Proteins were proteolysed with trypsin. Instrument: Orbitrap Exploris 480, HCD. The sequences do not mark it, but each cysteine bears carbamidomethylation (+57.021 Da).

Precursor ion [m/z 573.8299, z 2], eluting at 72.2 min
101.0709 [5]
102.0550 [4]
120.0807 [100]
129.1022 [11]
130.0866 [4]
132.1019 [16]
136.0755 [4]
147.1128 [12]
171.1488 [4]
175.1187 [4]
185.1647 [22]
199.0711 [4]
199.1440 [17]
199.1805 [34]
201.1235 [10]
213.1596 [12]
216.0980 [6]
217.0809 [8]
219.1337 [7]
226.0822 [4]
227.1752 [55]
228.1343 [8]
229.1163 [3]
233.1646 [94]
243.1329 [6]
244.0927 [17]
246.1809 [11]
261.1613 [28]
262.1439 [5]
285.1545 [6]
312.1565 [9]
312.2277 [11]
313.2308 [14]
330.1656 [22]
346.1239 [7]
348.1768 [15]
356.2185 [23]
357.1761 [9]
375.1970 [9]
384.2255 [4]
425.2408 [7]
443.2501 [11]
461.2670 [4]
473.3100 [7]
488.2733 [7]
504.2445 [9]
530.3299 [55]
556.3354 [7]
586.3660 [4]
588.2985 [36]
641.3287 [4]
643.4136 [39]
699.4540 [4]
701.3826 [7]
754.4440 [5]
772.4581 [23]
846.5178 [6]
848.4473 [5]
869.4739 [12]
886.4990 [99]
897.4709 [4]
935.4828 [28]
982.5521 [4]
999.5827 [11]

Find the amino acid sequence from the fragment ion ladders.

The 2+ precursor ion, m/z 573.8299, has neutral mass 1145.645 Da.

y ions read from the C-terminal end; the starting point is water plus a proton (19.018):
y1 147.1128: +128.0950 = K
y2 246.1809: +99.0681 = V
y ion 473.3100: +227.1291 = a mass that would fit A + R, or L/I + N, or Q + V
y ion 530.3299: +57.0199 = G
y ion 643.4136: +113.0837 = L/I
y ion 772.4581: +129.0445 = E
y ion 886.4990: +114.0409 = N
y ion 999.5827: +113.0837 = L/I
The gap from the last y ion to the whole peptide (MH+) is 147.07, which corresponds to F

b ions read from the N-terminal end; the starting point is a proton (1.007):
b2 261.1613: +260.1540 = a mass that would fit F + L/I
b4 504.2445: +243.0832 = a mass that would fit D + Q, or E + N, or G + W

These singly charged ions give only part of the sequence: FLNELG[227.1291]VK. Any L could be I.

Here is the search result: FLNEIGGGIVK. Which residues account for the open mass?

- GGI: calculated 227.127, observed 227.1291
Peptide mass: 1145.644 Da (calculated).

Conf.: firm, 99%
Marked peaks:
mz,ion
102.0550,Imm-E
120.0807,Imm-F
129.1022,y1-H2O
130.0866,y1-NH3
147.1128,y1
185.1647,int IV-CO
213.1596,int IV
216.0980,int NE-CO
226.0822,int NE-H2O
228.1343,int LN
233.1646,a2
243.1329,int EI
244.0927,int NE
246.1809,y2
261.1613,b2
285.1545,int IGGG
357.1761,int LNE
473.3100,y5
504.2445,b4
530.3299,y6
643.4136,y7
754.4440,y8-H2O
772.4581,y8
869.4739,y9-NH3
886.4990,y9
999.5827,y10